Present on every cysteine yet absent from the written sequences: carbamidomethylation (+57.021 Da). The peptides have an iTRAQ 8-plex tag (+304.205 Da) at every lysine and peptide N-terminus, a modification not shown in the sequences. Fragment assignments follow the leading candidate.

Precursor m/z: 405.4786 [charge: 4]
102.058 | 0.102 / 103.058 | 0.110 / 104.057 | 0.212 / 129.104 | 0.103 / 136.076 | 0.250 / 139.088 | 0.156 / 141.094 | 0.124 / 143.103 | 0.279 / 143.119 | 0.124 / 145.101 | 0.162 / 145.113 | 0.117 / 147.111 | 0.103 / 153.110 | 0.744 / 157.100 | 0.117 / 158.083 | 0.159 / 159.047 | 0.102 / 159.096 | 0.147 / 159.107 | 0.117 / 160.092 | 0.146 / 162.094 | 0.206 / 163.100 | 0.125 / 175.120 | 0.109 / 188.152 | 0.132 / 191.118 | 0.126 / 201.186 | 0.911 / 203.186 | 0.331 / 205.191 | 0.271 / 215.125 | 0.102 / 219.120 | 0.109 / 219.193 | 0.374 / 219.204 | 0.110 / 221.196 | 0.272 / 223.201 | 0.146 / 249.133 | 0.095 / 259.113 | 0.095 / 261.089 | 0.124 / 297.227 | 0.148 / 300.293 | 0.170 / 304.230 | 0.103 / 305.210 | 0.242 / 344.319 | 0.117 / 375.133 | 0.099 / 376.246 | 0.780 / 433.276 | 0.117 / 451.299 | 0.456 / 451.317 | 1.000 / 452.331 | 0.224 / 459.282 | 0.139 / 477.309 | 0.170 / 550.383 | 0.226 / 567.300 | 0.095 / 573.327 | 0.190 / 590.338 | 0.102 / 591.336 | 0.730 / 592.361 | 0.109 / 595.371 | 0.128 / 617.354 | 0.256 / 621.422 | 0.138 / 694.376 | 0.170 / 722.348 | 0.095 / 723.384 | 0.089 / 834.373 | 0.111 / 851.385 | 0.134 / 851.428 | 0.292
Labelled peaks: y1+ (451.317), y2+ (550.383), y3+ (621.422), b1+ (376.246), b3+ (591.336), b5+ (851.428), b2-H2O+ (459.282), b3-H2O+ (573.327), internal NME (375.133), intact tag (305.210)
Putative peptide: ATNMEFAVK
Reliability: 99%
Modified residues: only the fixed ones
Calculated mass: 1617.9010 Da
Intensity explained: 28%
Cleavages seen: 6 of 8

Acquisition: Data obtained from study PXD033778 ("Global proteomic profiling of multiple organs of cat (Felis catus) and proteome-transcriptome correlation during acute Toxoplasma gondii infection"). Species: Felis catus. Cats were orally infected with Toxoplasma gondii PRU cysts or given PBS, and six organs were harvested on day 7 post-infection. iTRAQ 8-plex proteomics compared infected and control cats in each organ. Sample conditions: time: 7 days post-infection. Protease: trypsin. Mass spectrometer used: TripleTOF 5600.